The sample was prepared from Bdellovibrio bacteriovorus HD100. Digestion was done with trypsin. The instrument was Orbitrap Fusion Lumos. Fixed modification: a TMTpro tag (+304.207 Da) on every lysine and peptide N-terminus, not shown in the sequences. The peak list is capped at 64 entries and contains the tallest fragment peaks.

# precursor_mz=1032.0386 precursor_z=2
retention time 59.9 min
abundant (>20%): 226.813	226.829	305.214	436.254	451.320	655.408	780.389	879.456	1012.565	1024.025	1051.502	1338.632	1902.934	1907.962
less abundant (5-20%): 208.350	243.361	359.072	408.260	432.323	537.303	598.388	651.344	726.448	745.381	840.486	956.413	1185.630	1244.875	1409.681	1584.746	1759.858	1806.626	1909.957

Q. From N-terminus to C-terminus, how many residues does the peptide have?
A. 14 residues in total.

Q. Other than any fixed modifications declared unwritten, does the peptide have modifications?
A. No.

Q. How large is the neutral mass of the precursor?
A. Neutral mass = 2 × (m/z − 1.00728) = 2062.063 Da.

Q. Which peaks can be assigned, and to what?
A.
y1 +K 451.320
y2 +F 598.388
y3 +G 655.408
y4 +A 726.448
y5 +N 840.486
y7 +TA 1012.565
b1 +M 436.254
b2 +T 537.303
b3 +N 651.344
b4 +E 780.389
b5 +V 879.456
b7 +GD 1051.502
a1 408.260
cleaved tag 305.214

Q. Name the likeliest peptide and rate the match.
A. MTNEVGDTANAGFK (confidence 99%)

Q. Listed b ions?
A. b1, b2, b3, b4, b5 and b7.